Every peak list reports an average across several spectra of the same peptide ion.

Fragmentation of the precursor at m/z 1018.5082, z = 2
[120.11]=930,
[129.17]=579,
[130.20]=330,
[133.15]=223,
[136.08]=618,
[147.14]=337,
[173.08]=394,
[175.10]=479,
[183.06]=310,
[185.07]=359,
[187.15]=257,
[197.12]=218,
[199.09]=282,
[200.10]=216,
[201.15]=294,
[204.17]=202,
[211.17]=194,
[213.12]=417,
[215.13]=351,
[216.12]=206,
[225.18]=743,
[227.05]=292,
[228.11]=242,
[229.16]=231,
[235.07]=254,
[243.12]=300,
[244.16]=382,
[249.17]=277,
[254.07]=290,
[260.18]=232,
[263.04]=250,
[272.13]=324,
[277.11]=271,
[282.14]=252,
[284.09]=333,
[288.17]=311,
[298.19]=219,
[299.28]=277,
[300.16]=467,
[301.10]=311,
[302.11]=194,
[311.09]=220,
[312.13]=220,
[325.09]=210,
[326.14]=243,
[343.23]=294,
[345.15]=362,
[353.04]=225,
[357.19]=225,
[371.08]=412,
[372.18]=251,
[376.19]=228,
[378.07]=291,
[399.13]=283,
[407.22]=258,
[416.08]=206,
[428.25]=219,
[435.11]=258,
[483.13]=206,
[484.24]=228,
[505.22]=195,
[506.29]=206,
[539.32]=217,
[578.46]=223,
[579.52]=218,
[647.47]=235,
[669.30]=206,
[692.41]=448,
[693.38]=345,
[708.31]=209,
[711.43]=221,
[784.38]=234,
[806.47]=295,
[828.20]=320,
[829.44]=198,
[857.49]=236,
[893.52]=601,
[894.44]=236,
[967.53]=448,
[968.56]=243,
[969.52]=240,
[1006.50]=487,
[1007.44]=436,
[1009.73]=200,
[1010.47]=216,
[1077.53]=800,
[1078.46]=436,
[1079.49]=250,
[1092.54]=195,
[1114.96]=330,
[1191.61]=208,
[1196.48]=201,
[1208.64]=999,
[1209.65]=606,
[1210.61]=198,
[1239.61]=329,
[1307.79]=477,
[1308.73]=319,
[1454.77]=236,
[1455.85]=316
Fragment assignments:
m/z 175.10: y1 +R
m/z 288.17: y2 +I
m/z 345.15: y3 +G
m/z 692.41: y6 +PLH
m/z 806.47: y7 +N
m/z 893.52: y8 +S
m/z 1006.50: y9 +L
m/z 1077.53: y10 +A
m/z 539.32: y10++
m/z 1208.64: y11 +M
m/z 1307.79: y12 +V
m/z 1454.77: y13 +F
m/z 828.20: b7
m/z 1191.61: y11-NH3
m/z 435.11: b4-H2O
m/z 1009.73: parent-H2O++
m/z 120.11: imm(F)
m/z 894.44: y8 iso1
m/z 1078.46: y10 iso1
m/z 1209.65: y11 iso1
m/z 1308.73: y12 iso1
Possible sequences:
1. YGMTEFVMALSNPLHGIR (99%)
Monoisotopic mass: 2035.0019 Da | Residues the ladder does not order: Y1-E5, P13-H15

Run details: The sample material stems from Zea mays. Ion dissociation was performed by HCD. Fragment masses are of low resolution, good to about 0.5 m/z.